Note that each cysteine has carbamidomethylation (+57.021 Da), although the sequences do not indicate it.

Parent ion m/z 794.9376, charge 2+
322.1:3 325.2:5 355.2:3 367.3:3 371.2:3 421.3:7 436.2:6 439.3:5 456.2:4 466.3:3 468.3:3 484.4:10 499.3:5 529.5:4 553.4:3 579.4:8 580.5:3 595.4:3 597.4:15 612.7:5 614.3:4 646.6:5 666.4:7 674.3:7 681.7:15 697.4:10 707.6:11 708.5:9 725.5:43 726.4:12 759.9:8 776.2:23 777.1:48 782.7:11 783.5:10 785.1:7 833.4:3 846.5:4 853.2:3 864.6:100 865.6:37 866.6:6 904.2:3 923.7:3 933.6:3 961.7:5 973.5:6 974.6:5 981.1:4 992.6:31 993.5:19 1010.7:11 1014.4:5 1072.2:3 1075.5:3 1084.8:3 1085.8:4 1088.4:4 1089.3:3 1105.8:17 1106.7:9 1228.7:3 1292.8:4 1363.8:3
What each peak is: 322.1 -> y2; 421.3 -> y3; 666.4 -> y6; 864.6 -> y8; 992.6 -> y9; 1105.8 -> y10; 553.4 -> y10^2; 646.6 -> y12^2; 681.7 -> y13^2; 355.2 -> b4; 484.4 -> b5; 597.4 -> b6; 725.5 -> b7; 923.7 -> b9; 1010.7 -> b10; 846.5 -> y8-H2O; 466.3 -> b5-H2O; 697.4 -> a7; 579.4 -> y5 or b6-H2O; 726.4 -> b7 M+1; 865.6 -> y8 M+1; 993.5 -> y9 M+1; 1106.7 -> y10 M+1
Interpretation: LIAGELQPTSGTVFR (0.99)
Modified residues: none | Molecular formula: C71H117N19O22 | Monoisotopic mass: 1587.8621 Da | Precursor mass error: -0.9 ppm | Bonds covered: 10 of 14 | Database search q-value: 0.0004 | Observed mass: 1587.861 Da | Order taken from the database: P8-T9, G11-T12, F14-R15

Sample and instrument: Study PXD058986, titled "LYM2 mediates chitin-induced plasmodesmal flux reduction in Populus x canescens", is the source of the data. Sample species: Populus tremula x Populus alba. The sample: strain: INRA 717-1B4; material: leaf; extract: chitin bead affinity pull-down, SDS-PAGE gel slice in-gel tryptic digest. The proteins had been digested by trypsin. Note that the instrument was LTQ Orbitrap Velos. MS2 resolution: low (0.5 m/z tolerance).